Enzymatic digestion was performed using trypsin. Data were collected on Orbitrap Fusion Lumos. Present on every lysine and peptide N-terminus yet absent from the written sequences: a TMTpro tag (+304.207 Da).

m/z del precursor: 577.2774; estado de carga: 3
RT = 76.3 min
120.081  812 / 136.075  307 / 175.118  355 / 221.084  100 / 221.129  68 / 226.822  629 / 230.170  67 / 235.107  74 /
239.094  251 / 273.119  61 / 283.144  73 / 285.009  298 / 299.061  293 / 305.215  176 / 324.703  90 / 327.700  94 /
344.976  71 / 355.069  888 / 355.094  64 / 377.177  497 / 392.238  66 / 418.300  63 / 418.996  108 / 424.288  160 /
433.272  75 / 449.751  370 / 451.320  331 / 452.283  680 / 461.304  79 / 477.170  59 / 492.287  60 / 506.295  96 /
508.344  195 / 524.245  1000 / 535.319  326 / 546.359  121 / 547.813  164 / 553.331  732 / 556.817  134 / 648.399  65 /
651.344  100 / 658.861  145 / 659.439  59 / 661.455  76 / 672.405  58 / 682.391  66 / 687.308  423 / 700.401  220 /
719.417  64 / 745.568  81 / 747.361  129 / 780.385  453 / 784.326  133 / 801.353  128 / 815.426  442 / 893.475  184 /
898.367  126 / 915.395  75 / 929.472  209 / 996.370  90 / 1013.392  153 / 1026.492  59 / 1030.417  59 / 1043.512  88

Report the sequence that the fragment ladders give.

The precursor at m/z 577.2774, charge 3+, has a neutral mass of 1728.810 Da.

y ladder (C-terminus first), start = water + proton (19.018):
y1 175.118: +156.100 = R
y3 377.177: +202.059 = a gap that may be A + M, or C + V, or D + S (this step gives no order)
y4 524.245: +147.068 = F
y5 687.308: +163.063 = Y
y6 801.353: +114.045 = N
y7 915.395: +114.042 = N
y8 1030.417: +115.022 = D
Intact peptide (MH+) less the final y ion: 699.40 = an unread stretch

b ladder as read from the N-terminus, with a proton (1.007) as the base:
b1 452.283: +451.276 = F with the terminal +304.21
b2 553.331: +101.048 = T
b3 700.401: +147.070 = F
b4 815.426: +115.025 = D
b5 929.472: +114.046 = N
b6 1043.512: +114.040 = N

The steps fix FTFDNNYF{202.059}R, where a mass stands for residues that they leave open.

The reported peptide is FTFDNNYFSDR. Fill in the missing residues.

SD weighs 202.059, for the gap of 202.059.
Calculated mass 1728.807 Da; observed 1728.810 Da.

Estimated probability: 99%
Assignments: 175.12 y1, 377.18 y3, 524.25 y4, 687.31 y5, 801.35 y6, 915.40 y7, 1030.42 y8, 452.28 b1, 553.33 b2, 700.40 b3, 815.43 b4, 929.47 b5, 1043.51 b6, 273.12 y2-NH3, 784.33 y6-NH3, 898.37 y7-NH3, 1013.39 y8-NH3, 535.32 b2-H2O, 682.39 b3-H2O, 1026.49 b6-NH3, 424.29 a1, 672.41 a3, 235.11 internal-FS, 120.08 F immonium, 136.08 Y immonium, 305.22 cleaved tag